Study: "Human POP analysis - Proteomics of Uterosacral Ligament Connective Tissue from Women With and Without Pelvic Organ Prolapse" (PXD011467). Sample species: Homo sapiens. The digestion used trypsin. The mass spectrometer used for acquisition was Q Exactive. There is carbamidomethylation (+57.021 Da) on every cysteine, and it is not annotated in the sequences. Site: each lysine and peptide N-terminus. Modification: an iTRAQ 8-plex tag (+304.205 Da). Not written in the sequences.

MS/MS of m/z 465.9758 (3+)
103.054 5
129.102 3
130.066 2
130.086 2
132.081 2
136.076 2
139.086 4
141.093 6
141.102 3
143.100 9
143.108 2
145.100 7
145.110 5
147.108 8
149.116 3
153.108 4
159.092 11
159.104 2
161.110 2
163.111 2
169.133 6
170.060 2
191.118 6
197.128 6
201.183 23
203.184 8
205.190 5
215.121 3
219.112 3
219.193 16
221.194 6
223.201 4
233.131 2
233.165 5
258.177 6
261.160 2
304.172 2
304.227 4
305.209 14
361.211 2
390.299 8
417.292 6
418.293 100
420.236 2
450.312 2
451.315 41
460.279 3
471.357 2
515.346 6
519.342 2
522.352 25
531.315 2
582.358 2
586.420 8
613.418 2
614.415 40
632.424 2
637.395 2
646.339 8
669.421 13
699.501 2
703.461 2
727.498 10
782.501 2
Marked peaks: 451.315 (y1 +K); 522.352 (y2 +A); 669.421 (y3 +F); 782.501 (y4 +I); 418.293 (b1 +L); 515.346 (b2 +P); 614.415 (b3 +V); 727.498 (b4 +I); 390.299 (a1); 586.420 (a3); 699.501 (a4); 169.133 (int PV-28); 191.118 (int FA-28); 197.128 (int PV); 219.112 (int FA); 233.165 (int IF-28); 261.160 (int IF); 305.209 (whole tag)
ID: LPVIFAK
Est. probability: 99%
Formula: C54[13C]14H114N14[15N]2O14
Monoisotopic mass: 1394.9111 Da
Matched intensity: 59%
Cleavages seen: 6 of 6
Protein match: EH domain-containing protein 2 (EHD2, Q9NZN4)
Observed mass: 1394.906 Da